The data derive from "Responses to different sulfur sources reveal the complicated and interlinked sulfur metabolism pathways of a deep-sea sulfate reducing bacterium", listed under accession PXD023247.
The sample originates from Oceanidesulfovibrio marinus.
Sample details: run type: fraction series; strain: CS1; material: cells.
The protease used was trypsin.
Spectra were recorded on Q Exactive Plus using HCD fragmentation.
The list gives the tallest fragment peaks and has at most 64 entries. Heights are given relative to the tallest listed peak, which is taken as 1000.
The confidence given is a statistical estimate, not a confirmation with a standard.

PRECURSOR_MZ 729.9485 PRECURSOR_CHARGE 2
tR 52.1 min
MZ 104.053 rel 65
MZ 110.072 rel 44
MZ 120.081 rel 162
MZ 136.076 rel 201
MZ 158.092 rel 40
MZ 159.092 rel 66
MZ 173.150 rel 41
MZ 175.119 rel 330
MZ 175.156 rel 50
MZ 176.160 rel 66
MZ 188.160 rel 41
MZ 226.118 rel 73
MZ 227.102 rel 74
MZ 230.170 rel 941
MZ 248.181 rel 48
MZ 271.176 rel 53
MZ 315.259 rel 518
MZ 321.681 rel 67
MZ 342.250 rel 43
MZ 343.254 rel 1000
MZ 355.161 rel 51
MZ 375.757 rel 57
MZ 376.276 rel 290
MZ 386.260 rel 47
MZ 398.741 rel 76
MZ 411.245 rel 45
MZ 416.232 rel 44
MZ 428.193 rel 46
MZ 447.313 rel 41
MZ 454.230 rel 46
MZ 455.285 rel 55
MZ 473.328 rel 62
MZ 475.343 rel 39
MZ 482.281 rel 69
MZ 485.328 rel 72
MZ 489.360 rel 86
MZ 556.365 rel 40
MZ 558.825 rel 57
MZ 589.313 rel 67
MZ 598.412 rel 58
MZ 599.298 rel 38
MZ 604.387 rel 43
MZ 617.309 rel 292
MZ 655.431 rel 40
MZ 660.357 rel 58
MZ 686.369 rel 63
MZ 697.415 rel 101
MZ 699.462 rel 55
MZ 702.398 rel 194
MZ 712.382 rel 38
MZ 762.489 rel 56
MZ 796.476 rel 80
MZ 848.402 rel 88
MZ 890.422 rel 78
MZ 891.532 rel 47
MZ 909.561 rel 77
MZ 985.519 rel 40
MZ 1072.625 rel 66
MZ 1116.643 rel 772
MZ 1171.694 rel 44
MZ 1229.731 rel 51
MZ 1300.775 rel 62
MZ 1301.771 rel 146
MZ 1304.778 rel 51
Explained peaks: 175.119 = y1 | 762.489 = y6 | 891.532 = y7 | 1116.643 = y9 | 558.825 = y9^2 | 343.254 = b1 | 697.415 = b4 | 796.476 = b5 | 909.561 = b6 | 1072.625 = b7 | 1171.694 = b8 | 158.092 = y1-NH3 | 271.176 = y2-NH3 | 315.259 = a1 | 226.118 = internal-PQ | 355.161 = internal-PQE | 454.230 = internal-PQEV | 136.076 = imm. Y | 230.170 = cleaved tag
Top candidate: [TMT6plex]-LPQEVIYVLR [99%]
Modifications: a TMT 6/10/11-plex tag on the N-terminus; Chemical formula: C66[13C]4H116N15[15N]O17; Calculated monoisotopic mass: 1457.8809 Da; Share of listed intensity explained: 58%; Protein: AarF/ABC1/UbiB kinase family protein (DQK91_20570, A0A6P1ZCA6); Organism: Oceanidesulfovibrio marinus